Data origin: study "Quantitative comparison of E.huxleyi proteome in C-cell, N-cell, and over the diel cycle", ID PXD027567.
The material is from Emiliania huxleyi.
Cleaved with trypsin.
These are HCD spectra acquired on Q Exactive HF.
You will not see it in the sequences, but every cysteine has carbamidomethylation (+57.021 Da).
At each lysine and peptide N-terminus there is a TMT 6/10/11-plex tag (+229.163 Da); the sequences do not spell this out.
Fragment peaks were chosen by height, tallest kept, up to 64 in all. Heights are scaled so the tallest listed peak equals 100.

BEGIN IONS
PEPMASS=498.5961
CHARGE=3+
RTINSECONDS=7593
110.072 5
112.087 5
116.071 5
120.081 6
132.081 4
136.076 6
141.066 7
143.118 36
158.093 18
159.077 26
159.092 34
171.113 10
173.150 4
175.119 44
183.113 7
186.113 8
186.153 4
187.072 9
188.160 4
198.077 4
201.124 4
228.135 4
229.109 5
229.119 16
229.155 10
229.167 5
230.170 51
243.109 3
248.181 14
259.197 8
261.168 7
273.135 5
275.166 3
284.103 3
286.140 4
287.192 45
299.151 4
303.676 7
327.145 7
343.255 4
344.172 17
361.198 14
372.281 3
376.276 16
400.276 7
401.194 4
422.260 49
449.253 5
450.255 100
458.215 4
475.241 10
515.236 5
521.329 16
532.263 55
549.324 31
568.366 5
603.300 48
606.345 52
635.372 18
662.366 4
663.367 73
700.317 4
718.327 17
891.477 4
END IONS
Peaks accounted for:
ion	m/z
y1	175.12
y2	361.20
y3	475.24
y4	532.26
y5	603.30
y6	718.33
b1	287.19
b2	450.26
b3	549.32
b4	606.35
b5	663.37
b7	891.48
y1-NH3	158.09
y2-NH3	344.17
y3-NH3	458.22
y4-NH3	515.24
y6-H2O	700.32
a1	259.20
a2	422.26
a3	521.33
a5	635.37
int. GL-CO	143.12
int. DA-CO	159.08
int. GL	171.11
int. DA	187.07
int. LD-CO	201.12
int. GGL	228.14
int. LD	229.12
int. AGN	243.11
int. GLD	286.14
Imm-R-NH3	112.09
Imm-Y	136.08
Imm-W	159.09
cleaved tag	230.17
Possible peptides:
1. GYVGGLDAGNWR - 99%
PTMs: only the fixed ones; Monoisotopic mass: 1492.7626 Da; Intensity explained: 83%; Protein: Delta-carbonic anhydrase (Q0ZB86); Location: 392-403; Taxon: Emiliania huxleyi; Observed mass: 1492.766 Da; Residues the ladder does not order: none